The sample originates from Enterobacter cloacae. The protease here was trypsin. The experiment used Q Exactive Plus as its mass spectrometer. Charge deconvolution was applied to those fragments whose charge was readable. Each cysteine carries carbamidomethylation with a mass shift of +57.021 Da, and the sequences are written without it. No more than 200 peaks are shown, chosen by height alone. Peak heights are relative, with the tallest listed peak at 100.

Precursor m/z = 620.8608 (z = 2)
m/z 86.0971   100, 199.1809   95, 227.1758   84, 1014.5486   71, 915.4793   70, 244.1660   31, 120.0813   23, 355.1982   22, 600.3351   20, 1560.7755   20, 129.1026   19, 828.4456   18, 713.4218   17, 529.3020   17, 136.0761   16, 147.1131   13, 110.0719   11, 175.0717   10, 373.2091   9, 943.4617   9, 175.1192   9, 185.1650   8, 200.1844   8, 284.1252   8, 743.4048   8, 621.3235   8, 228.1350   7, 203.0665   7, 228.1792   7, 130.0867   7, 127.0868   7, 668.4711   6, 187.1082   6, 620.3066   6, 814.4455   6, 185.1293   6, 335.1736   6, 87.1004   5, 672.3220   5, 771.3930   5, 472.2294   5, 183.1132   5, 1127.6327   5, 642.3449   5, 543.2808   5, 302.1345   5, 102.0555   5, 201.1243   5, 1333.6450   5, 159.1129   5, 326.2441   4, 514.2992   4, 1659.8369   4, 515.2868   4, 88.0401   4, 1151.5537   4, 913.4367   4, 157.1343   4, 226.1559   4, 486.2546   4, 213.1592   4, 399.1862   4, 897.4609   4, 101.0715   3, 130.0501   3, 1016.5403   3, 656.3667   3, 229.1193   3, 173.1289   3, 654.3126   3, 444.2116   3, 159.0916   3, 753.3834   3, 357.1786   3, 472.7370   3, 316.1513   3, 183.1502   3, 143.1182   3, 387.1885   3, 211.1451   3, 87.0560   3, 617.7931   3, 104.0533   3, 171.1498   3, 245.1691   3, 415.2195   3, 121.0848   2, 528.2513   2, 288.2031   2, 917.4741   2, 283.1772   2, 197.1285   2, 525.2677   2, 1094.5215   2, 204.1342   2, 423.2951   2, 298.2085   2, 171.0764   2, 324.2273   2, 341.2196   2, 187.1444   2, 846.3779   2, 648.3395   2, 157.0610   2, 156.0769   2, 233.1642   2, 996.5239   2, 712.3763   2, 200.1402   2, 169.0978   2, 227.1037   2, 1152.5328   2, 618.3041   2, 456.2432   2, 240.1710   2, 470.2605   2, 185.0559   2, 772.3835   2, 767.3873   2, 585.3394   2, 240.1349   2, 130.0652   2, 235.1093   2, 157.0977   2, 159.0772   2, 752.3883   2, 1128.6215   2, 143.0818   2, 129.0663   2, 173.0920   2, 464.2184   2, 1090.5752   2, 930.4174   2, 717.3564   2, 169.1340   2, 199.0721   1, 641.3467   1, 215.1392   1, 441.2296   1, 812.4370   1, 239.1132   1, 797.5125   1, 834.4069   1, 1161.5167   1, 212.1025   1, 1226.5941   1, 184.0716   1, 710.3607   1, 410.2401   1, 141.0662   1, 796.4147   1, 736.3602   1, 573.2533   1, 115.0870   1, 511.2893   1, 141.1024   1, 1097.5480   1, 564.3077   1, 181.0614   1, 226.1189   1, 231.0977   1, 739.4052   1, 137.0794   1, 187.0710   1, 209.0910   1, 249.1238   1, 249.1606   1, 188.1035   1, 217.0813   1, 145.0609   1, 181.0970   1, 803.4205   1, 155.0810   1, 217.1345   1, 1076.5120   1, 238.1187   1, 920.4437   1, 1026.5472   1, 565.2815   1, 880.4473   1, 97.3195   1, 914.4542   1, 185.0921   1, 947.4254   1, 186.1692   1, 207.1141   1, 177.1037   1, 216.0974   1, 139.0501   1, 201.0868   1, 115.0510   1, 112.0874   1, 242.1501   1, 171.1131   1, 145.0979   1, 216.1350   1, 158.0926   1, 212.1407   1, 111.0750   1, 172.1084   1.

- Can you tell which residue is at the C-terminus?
  Lysine, written K.

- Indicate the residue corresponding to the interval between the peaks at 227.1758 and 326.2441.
  The gap comes to 99.0683. The residue that fits is valine (V), residue mass 99.0684.

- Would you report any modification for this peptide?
  No modifications to list.

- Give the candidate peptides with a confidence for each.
  LLVSDLAGVEPK
Est. probability: 0.99
Lower-ranked matches: nothing close

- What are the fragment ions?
  m/z 86.0971: L/I immonium
m/z 87.1004: L/I immonium iso1
m/z 88.0401: D immonium
m/z 101.0715: int AG-CO
m/z 102.0555: E immonium
m/z 129.0663: int AG
m/z 129.1026: y1-H2O
m/z 130.0867: y1-NH3
m/z 147.1131: y1
m/z 157.0977: int GV
m/z 157.1343: int LA-CO
m/z 159.1129: int VS-CO
m/z 169.0978: int VS-H2O
m/z 175.0717: int SD-CO
m/z 185.0559: int SD-H2O
m/z 185.1293: int LA
m/z 185.1650: int LV-CO
m/z 186.1692: int LV-CO iso1
m/z 187.1082: int VS
m/z 199.1809: a2
m/z 200.1844: a2 iso1
m/z 201.1243: int DL-CO
m/z 203.0665: int SD
m/z 209.0910: int EP-H2O
m/z 213.1592: int LV
m/z 226.1559: y2-H2O
m/z 227.1037: int EP
m/z 227.1758: b2
m/z 228.1350: int AGV
m/z 228.1792: b2 iso1
m/z 229.1193: int DL
m/z 242.1501: int LAG
m/z 244.1660: y2
m/z 245.1691: y2 iso1
m/z 284.1252: int VSD-H2O
m/z 302.1345: int VSD
m/z 316.1513: int SDL
m/z 326.2441: b3
m/z 341.2196: int LAGV
m/z 355.1982: y3-H2O
m/z 357.1786: int DLAG
m/z 373.2091: y3
m/z 387.1885: int SDLA
m/z 415.2195: int LVSD
m/z 511.2893: y5-H2O
m/z 529.3020: y5
m/z 600.3351: y6
m/z 713.4218: y7
m/z 828.4456: y8
m/z 897.4609: y9-H2O
m/z 915.4793: y9
m/z 1014.5486: y10
m/z 1127.6327: y11